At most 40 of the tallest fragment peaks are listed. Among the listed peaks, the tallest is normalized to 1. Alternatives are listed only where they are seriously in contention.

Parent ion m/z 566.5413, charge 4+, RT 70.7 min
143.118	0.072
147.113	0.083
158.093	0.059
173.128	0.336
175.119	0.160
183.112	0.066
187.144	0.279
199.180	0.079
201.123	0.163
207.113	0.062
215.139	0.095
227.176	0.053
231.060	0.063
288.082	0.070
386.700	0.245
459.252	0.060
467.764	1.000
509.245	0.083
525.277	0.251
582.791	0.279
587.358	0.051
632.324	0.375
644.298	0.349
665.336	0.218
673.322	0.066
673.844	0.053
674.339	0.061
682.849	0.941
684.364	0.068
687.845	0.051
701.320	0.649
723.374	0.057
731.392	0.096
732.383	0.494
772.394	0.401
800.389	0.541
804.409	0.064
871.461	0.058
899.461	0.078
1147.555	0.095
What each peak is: y1 +R = 175.119, y4 +YNG = 509.245, y6 +GV = 665.336, y8^2+ +LR = 467.764, y9^2+ +D = 525.277, y10^2+ +D = 582.791, y11^2+ +V = 632.324, y12^2+ +T = 682.849, y13^2+ +V = 732.383, b6 = 644.298, b7 +G = 701.320, b8 +V = 800.389, b9 +V = 899.461, y1-17 = 158.093, y7-17 = 804.409, y8-17^2+ = 459.252, y10-17 = 1147.555, y12-18^2+ = 673.844, y12-17^2+ = 674.339, y13-18^2+ = 723.374, a2 = 201.123, a7 = 673.322, a8 = 772.394, a9 = 871.461, DD internal = 231.060
Potential peptides:
1) LDRSGDGVVTVDDLRGVYNGR | 99%
PTMs: none
Elemental formula: C94H155N31O34
Intensity explained: 80%
Cleavages seen: 11 of 20
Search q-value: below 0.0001
Precursor neutral mass: 2262.136 Da

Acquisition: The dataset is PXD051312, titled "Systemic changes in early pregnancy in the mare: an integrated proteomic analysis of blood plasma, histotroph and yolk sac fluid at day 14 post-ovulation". Sample from Equus caballus. Plasma lysed in Na2CO3 with inhibitors, sonicated, urea/thiourea denatured, reduced (DTT), alkylated (iodoacetamide), Lys-C/trypsin digested, lipids precipitated with formic acid, desalted; processed in batches of 12; LC-MS/MS on Orbitrap (Exactive Plus / Exploris 480). Digested with trypsin. Fragmented by HCD.